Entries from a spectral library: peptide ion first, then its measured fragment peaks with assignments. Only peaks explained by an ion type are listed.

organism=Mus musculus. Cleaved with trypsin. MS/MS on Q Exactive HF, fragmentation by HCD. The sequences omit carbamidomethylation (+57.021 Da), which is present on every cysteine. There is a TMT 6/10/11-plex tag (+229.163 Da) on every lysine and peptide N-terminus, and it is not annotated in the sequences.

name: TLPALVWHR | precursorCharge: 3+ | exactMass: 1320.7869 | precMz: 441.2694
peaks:
m/z 141.102 intensiteit 3 [internal-PA-CO]
m/z 157.109 intensiteit 3 [y1-H2O]
m/z 158.092 intensiteit 8 [y1-NH3]
m/z 159.092 intensiteit 19 [imm. W]
m/z 169.097 intensiteit 3 [internal-PA]
m/z 175.119 intensiteit 49 [y1]
m/z 230.170 intensiteit 13 [whole tag]
m/z 241.119 intensiteit 1 [y3-NH3++]
m/z 294.167 intensiteit 1 [y2-H2O]
m/z 295.151 intensiteit 17 [y2-NH3]
m/z 303.223 intensiteit 11 [a1]
m/z 312.178 intensiteit 18 [y2]
m/z 324.145 intensiteit 15 [internal-WH]
m/z 331.217 intensiteit 43 [b1]
m/z 416.306 intensiteit 16 [a2]
m/z 423.214 intensiteit 3 [internal-VWH]
m/z 426.291 intensiteit 6 [b2-H2O]
m/z 444.302 intensiteit 100 [b2]
m/z 481.230 intensiteit 7 [y3-NH3]
m/z 498.257 intensiteit 39 [y3]
m/z 541.355 intensiteit 10 [b3]
m/z 580.299 intensiteit 3 [y4-NH3]
m/z 584.397 intensiteit 22 [a4]
m/z 597.326 intensiteit 25 [y4]
m/z 612.392 intensiteit 51 [b4]
m/z 697.481 intensiteit 7 [a5]
m/z 710.410 intensiteit 8 [y5]
m/z 725.476 intensiteit 10 [b5]
m/z 781.447 intensiteit 3 [y6]
END
Confidence: almost certain, 99%

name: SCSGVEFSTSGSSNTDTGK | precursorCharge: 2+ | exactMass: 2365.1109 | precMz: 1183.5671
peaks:
m/z 120.081 intensiteit 2 [imm. F]
m/z 230.170 intensiteit 100 [whole tag]
m/z 289.207 intensiteit 9 [a1]
m/z 305.091 intensiteit 3 [internal-CSG]
m/z 317.202 intensiteit 18 [b1]
m/z 376.275 intensiteit 17 [y1]
m/z 433.297 intensiteit 24 [y2]
m/z 449.238 intensiteit 11 [a2]
m/z 477.233 intensiteit 16 [b2]
m/z 516.335 intensiteit 2 [y3-H2O]
m/z 534.345 intensiteit 53 [y3]
m/z 536.270 intensiteit 13 [a3]
m/z 564.265 intensiteit 12 [b3]
m/z 593.292 intensiteit 6 [a4]
m/z 603.276 intensiteit 3 [b4-H2O]
m/z 621.287 intensiteit 35 [b4]
m/z 631.360 intensiteit 2 [y4-H2O]
m/z 649.372 intensiteit 12 [y4]
m/z 692.361 intensiteit 25 [a5]
m/z 720.355 intensiteit 21 [b5]
m/z 750.420 intensiteit 8 [y5]
m/z 821.403 intensiteit 7 [a6]
m/z 847.435 intensiteit 3 [y6-NH3]
m/z 849.398 intensiteit 33 [b6]
m/z 864.464 intensiteit 4 [y6]
m/z 951.496 intensiteit 5 [y7]
m/z 968.472 intensiteit 5 [a7]
m/z 996.467 intensiteit 9 [b7]
m/z 1038.528 intensiteit 3 [y8]
m/z 1055.505 intensiteit 3 [a8]
m/z 1065.488 intensiteit 3 [b8-H2O]
m/z 1083.499 intensiteit 6 [b8]
m/z 1095.551 intensiteit 6 [y9]
m/z 1283.628 intensiteit 3 [y11]
m/z 1284.633 intensiteit 4 [y11 isotope]
m/z 1370.663 intensiteit 3 [y12]
m/z 1371.663 intensiteit 4 [y12 isotope]
m/z 1517.730 intensiteit 2 [y13]
m/z 1518.731 intensiteit 3 [y13 isotope]
END
Confidence: almost certain, 99%